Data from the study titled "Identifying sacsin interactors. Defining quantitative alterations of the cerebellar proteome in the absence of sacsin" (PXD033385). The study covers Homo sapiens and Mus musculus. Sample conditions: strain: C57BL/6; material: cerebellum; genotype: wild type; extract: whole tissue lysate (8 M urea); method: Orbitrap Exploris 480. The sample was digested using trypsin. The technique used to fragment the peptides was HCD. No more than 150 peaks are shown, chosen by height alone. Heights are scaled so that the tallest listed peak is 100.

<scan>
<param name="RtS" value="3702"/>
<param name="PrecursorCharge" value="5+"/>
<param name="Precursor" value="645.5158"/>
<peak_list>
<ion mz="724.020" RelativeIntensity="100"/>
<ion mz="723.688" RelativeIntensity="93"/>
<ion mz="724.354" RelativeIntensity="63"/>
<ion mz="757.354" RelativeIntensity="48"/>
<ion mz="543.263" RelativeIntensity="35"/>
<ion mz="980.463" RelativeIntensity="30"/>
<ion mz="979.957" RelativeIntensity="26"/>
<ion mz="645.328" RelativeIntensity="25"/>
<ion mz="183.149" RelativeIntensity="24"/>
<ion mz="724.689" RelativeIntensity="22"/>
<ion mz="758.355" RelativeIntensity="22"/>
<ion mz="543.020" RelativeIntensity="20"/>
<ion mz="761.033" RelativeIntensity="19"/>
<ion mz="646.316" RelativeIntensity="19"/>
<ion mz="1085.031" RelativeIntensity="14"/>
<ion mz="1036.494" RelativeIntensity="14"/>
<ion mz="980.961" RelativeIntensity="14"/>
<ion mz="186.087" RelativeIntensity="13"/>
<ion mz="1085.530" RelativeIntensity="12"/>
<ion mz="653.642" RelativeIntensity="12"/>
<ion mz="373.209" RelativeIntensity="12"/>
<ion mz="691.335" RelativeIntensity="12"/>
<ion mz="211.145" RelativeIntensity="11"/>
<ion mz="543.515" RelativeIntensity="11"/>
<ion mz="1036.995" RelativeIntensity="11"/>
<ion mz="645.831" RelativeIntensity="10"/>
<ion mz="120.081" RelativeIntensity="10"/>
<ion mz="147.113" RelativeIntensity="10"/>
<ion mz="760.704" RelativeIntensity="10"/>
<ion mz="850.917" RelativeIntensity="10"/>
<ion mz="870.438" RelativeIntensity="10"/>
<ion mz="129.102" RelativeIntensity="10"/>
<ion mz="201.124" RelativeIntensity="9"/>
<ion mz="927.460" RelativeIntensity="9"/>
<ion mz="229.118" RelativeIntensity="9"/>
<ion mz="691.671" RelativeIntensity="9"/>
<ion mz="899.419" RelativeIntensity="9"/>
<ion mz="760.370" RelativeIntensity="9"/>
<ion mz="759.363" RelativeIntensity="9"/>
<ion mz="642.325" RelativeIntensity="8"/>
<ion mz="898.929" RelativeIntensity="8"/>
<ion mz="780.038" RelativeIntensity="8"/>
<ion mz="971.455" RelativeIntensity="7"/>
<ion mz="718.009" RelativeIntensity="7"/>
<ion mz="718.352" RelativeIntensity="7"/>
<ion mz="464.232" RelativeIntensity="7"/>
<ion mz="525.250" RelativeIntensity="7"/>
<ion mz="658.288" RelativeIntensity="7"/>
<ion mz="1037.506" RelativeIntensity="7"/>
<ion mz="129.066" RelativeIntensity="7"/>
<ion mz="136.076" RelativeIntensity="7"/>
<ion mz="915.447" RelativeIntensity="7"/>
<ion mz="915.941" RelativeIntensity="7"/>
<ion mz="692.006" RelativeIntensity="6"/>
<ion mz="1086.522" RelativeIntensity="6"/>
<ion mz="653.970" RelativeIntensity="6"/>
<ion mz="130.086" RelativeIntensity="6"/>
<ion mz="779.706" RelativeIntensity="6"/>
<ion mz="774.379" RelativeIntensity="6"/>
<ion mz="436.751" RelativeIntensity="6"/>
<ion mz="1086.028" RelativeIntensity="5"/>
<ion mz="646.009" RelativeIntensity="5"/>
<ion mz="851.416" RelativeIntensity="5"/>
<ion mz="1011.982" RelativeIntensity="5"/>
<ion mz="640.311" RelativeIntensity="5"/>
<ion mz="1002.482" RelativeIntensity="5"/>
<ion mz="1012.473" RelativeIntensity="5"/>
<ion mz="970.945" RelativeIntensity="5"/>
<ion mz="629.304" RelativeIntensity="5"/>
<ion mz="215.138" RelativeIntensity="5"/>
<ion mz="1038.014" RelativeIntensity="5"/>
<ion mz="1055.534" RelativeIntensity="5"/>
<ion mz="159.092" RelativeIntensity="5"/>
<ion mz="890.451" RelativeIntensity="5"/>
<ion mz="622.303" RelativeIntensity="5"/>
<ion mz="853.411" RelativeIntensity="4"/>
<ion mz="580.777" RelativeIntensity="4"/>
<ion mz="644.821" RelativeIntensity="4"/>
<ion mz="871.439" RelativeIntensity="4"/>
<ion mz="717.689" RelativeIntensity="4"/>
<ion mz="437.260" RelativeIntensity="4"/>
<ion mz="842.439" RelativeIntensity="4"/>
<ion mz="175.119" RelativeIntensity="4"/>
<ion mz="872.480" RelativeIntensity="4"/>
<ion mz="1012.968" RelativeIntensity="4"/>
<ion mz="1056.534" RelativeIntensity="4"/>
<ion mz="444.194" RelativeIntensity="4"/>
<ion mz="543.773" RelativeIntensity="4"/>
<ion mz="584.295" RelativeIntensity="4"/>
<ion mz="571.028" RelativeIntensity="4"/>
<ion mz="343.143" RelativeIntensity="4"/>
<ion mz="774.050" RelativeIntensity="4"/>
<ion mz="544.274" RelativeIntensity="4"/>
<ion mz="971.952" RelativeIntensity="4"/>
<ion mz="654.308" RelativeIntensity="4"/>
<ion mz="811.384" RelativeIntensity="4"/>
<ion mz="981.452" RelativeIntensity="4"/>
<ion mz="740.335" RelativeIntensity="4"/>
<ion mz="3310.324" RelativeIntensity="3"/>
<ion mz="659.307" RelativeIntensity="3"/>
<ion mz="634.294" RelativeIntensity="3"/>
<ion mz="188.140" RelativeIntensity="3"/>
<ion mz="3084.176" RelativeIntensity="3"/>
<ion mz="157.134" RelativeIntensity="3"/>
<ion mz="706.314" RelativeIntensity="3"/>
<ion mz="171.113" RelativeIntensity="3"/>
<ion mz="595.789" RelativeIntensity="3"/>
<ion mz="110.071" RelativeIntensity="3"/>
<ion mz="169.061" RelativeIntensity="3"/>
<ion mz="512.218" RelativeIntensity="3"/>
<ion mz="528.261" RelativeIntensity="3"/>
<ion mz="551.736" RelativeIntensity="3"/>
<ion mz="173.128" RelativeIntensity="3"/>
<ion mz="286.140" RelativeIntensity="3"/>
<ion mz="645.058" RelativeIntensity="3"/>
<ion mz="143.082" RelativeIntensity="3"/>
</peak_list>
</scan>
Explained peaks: 129.102: y1-H2O; 130.086: y1-NH3; 147.113: y1; 159.092: imm W; 171.113: internal-LG; 173.128: internal-TV-CO; 183.149: internal-PI-CO; 186.087: internal-GQ; 201.124: internal-TV; 211.145: internal-PI; 229.118: internal-DL; 286.140: internal-DLG; 343.143: internal-PMN; 373.209: y3; 444.194: internal-PMNT; 464.232: y8-H2O^2; 525.250: b5-H2O; 543.263: b5; 622.303: y11^2; 642.325: b6; 653.642: y16^3; 658.288: internal-PMNTVD; 691.335: y17^3; 691.671: y17^3 isotope; 692.006: y17^3 2nd isotope; 723.688: y18^3; 724.020: y18^3 isotope; 724.354: y18^3 2nd isotope; 724.689: y18^3 3rd isotope; 740.335: b7-NH3; 757.354: b7; 758.355: b7 isotope; 759.363: b7 2nd isotope; 842.439: a8; 850.917: y14^2; 851.416: y14^2 isotope; 853.411: b8-NH3; 870.438: b8; 871.439: b8 isotope; 915.447: y15^2; 915.941: y15^2 isotope; 927.460: b9; 970.945: y16-H2O^2; 971.455: y16-NH3^2; 971.952: y16-NH3^2 isotope; 979.957: y16^2; 980.463: y16^2 isotope; 980.961: y16^2 2nd isotope; 1002.482: y9; 1036.494: y17^2; 1036.995: y17^2 isotope; 1055.534: b10; 1056.534: b10 isotope; 1085.031: y18^2; 1085.530: y18^2 isotope; 1086.028: y18^2 2nd isotope; 1086.522: y18^2 3rd isotope
Putative IDs:
  VPMNTVDLGQPIEEWRDLQGGEKEEPEK [strong, 90%]
  PVMNTVDLGQPIEEWRDLQGGEKEEPEK [very weak, 5%]
Two adjacent residues could be the other way round.
PTMs: none; Calculated mass: 3222.5503 Da; Intensity explained: 69%; Bonds covered: 14 of 27; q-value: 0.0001; Precursor neutral mass: 3222.543 Da